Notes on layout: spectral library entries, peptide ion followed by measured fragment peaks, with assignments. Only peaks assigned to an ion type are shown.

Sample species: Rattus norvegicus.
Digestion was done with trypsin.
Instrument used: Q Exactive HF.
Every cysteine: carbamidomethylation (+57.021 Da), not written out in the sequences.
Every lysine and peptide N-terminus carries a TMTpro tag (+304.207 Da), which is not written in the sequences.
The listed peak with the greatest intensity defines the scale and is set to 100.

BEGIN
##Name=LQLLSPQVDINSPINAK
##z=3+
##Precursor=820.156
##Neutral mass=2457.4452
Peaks
    157.097 4 [internal SP-CO]
    183.149 12 [internal PI-CO]
    185.092 4 [internal SP]
    198.124 3 [internal PQ-CO]
    201.123 4 [internal LS]
    202.082 6 [internal NS]
    211.144 5 [internal PI]
    226.119 23 [internal PQ]
    305.214 6 [tag ion]
    313.150 3 [internal SPQ]
    325.187 12 [internal PQV]
    343.161 3 [internal QVD]
    412.219 4 [internal SPQV]
    418.298 11 [b1]
    440.214 28 [internal PQVD]
    451.320 29 [y1]
    522.357 22 [y2]
    546.358 21 [b2]
    619.374 4 [y3-NH3]
    631.447 4 [a3]
    636.400 42 [y3]
    659.441 36 [b3]
    744.530 4 [a4]
    749.484 8 [y4]
    772.525 59 [b4]
    831.562 5 [a5]
    841.546 16 [b5-H2O]
    846.537 61 [y5]
    859.557 100 [b5]
    933.569 17 [y6]
    1030.585 7 [y7-NH3]
    1047.612 16 [y7]
    1084.668 11 [b7]
    1183.737 7 [b8]
    1275.725 4 [y9]
    1298.765 15 [b9]
    1411.849 4 [b10]
END
Confidence in the match: confident, 99%

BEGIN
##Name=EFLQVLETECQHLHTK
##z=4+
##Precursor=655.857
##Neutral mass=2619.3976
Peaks
    110.071 30 [immonium H]
    120.081 45 [immonium F]
    242.150 9 [internal LQ]
    305.215 15 [tag ion]
    434.257 25 [b1]
    451.320 64 [y1]
    552.368 26 [y2]
    553.331 7 [a2]
    581.326 94 [b2]
    666.416 6 [a3]
    678.854 7 [y8++]
    689.427 38 [y3]
    694.410 74 [b3]
    794.473 8 [a4]
    802.511 17 [y4]
    822.468 100 [b4]
    921.537 26 [b5]
    939.570 15 [y5]
    1227.658 16 [y7]
    1457.749 39 [y9]
    1568.780 23 [y10-H2O]
    1586.792 43 [y10]
    1699.875 40 [y11]
    1798.946 15 [y12]
END
Confidence in the match: confident, 99%

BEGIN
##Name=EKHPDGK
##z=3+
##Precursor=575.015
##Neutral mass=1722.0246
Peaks
    110.071 3 [immonium H]
    305.215 8 [tag ion]
    360.714 3 [y4++]
    434.257 10 [b1]
    451.320 3 [y1]
    508.342 32 [y2]
    623.368 12 [y3]
    720.421 69 [y4]
    839.468 5 [y5-H2O]
    857.480 8 [y5]
    866.559 13 [b2]
    975.623 24 [a3]
    1003.618 44 [b3]
    1215.698 25 [b5]
    1723.031 100 [precursor]
END
Confidence in the match: confident, 99%

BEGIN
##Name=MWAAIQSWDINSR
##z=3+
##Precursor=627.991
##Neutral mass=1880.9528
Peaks
    157.133 4 [internal AI-CO]
    158.092 2 [y1-NH3]
    159.092 15 [immonium W]
    175.119 6 [y1]
    185.128 1 [internal AI]
    198.087 3 [internal QS-H2O]
    216.098 2 [internal QS]
    242.150 3 [internal IQ]
    245.124 2 [y2-NH3]
    246.124 3 [internal SW-CO]
    262.151 3 [y2]
    274.118 3 [internal SW]
    302.113 2 [internal WD]
    305.214 4 [tag ion]
    359.167 4 [y3-NH3]
    376.194 7 [y3]
    389.145 5 [internal SWD]
    408.260 4 [a1]
    436.255 19 [b1]
    472.251 2 [y4-NH3]
    489.278 28 [y4]
    587.277 2 [y5-NH3]
    594.339 5 [a2]
    604.305 25 [y5]
    622.334 32 [b2]
    665.376 7 [a3]
    693.371 79 [b3]
    736.413 7 [a4]
    764.408 100 [b4]
    773.356 3 [y6-NH3]
    790.384 25 [y6]
    849.499 3 [a5]
    859.399 4 [y7-H2O]
    877.415 58 [y7]
    877.491 14 [b5]
    987.464 11 [y8-H2O]
    988.450 22 [y8-NH3]
    1005.474 30 [y8]
    1005.550 2 [b6]
    1074.571 2 [b7-H2O]
    1118.558 5 [y9]
    1189.595 2 [y10]
END
Confidence in the match: confident, 99%

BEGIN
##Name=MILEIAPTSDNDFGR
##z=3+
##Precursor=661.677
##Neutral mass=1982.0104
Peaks
    120.081 2 [immonium F]
    158.092 1 [y1-NH3]
    171.113 6 [internal PT-CO]
    175.119 3 [y1]
    181.097 1 [internal PT-H2O]
    199.108 3 [internal PT]
    215.139 2 [internal LE-CO]
    232.140 2 [y2]
    243.134 4 [internal LE]
    305.214 2 [tag ion]
    362.182 1 [y3-NH3]
    379.209 15 [y3]
    401.167 1 [internal PTSD]
    408.260 2 [a1]
    436.255 14 [b1]
    494.235 2 [y4]
    521.344 2 [a2]
    549.339 30 [b2]
    591.252 1 [y5-NH3]
    608.279 12 [y5]
    630.236 2 [internal PTSDND]
    634.428 1 [a3]
    723.306 5 [y6]
    763.471 6 [a4]
    791.465 100 [b4]
    810.337 21 [y7]
    876.554 2 [a5]
    893.370 3 [y8-H2O]
    904.549 12 [b5]
    911.385 23 [y8]
    975.587 6 [b6]
    990.428 6 [y9-H2O]
    991.417 5 [y9-NH3]
    1008.438 78 [y9]
    1061.459 2 [y10-H2O]
    1079.475 11 [y10]
    1192.559 2 [y11]
END
Confidence in the match: confident, 99%